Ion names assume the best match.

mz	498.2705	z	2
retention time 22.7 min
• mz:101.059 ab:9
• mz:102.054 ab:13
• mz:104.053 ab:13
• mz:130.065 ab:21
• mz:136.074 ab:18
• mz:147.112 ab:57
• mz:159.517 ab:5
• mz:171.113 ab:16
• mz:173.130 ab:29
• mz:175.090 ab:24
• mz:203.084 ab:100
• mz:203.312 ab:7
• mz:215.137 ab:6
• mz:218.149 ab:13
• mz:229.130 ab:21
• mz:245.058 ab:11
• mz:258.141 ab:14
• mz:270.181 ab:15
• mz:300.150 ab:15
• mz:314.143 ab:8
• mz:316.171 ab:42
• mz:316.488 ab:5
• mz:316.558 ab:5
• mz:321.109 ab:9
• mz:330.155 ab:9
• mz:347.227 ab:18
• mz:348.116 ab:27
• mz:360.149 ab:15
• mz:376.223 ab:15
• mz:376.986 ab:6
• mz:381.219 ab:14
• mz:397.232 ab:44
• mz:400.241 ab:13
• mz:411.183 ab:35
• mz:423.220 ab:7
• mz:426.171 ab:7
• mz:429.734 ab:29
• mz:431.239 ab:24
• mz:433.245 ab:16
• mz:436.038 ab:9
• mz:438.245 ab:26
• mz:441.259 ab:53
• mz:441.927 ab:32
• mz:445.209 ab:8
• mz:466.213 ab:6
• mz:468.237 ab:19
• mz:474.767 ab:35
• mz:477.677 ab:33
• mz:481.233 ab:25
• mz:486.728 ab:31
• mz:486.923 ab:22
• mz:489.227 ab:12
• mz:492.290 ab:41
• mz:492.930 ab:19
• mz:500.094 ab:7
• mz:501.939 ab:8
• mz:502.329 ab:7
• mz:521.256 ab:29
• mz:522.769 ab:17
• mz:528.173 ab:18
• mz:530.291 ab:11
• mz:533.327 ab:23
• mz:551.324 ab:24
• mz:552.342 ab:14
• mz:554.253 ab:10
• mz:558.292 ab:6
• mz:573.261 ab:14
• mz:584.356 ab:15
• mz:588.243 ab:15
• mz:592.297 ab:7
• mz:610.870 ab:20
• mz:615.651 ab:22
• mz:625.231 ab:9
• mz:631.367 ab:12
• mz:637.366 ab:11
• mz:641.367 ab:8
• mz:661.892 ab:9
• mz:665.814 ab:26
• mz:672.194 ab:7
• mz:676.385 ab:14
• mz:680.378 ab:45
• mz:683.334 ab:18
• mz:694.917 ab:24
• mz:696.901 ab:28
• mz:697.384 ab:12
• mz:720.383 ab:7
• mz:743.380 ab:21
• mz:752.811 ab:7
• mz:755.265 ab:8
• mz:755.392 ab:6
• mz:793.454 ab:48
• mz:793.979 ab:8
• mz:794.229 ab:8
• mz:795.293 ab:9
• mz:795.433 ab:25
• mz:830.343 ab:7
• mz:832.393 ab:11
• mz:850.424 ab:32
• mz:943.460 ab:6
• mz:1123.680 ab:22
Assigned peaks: y1+ +K (147.112), y3+ +PH (381.219), y4+ +G (438.245), y5+ +L (551.324), y6+ +E (680.378), y7+ +L (793.454), y7++ (397.232), b2+ +MA (203.084), b3+ +L (316.171), b4+ +E (445.209), b5+ +L (558.292), a2+ (175.090), imm E (102.054), imm M (104.053)
Suggested sequence: MALELGPHK [98%]
Modifications: none
Elemental formula: C44H74N12O12S
Precursor error: -0.5 ppm
Matched intensity: 25%
Bond coverage: 6 of 8
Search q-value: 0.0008
Neutral mass: 994.526 Da
Specificity: one end was not made by the enzyme
Order not shown by the fragments: M1-A2, P7-H8

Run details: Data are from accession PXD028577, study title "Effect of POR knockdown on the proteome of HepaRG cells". The material is from Homo sapiens. Experimental condition: strain: HepaRG; material: differentiated HepaRG cells. Proteolysis: trypsin. Acquisition instrument: 6550 iFunnel Q-TOF LC/MS.